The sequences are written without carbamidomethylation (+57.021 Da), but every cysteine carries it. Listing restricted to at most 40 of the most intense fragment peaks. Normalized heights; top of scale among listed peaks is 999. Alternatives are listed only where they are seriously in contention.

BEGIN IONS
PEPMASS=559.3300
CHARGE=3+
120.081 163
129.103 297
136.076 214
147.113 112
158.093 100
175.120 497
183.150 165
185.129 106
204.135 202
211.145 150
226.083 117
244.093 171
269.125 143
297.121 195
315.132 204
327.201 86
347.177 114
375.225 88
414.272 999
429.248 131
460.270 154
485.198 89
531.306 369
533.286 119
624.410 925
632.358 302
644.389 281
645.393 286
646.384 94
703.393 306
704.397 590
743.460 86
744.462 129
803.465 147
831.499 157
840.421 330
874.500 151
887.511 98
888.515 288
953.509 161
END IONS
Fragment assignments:
129.103 → y1-H2O
147.113 → y1
204.135 → y2
414.272 → y4
485.198 → internal PSDAN
624.410 → y6
840.421 → b8
953.509 → b9
Top candidate: LKNPSDANLVPLPLGK
P(correct): 90%
Other candidates: nothing close
PTMs: none | Monoisotopic mass: 1674.9669 Da | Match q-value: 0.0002 | Stretches of unproven order: L1-N8, P11-L12, P13-L14

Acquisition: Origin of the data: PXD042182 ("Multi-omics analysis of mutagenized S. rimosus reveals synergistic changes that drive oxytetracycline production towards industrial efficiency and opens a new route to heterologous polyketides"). Sample origin: Streptomyces rimosus subsp. rimosus. Conditions of this sample: material: cells. Proteins were subjected to digestion with trypsin. Spectra from Q Exactive HF. These are deconvoluted peaks, so an ion of higher charge, the precursor included, can appear at its 1+ m/z.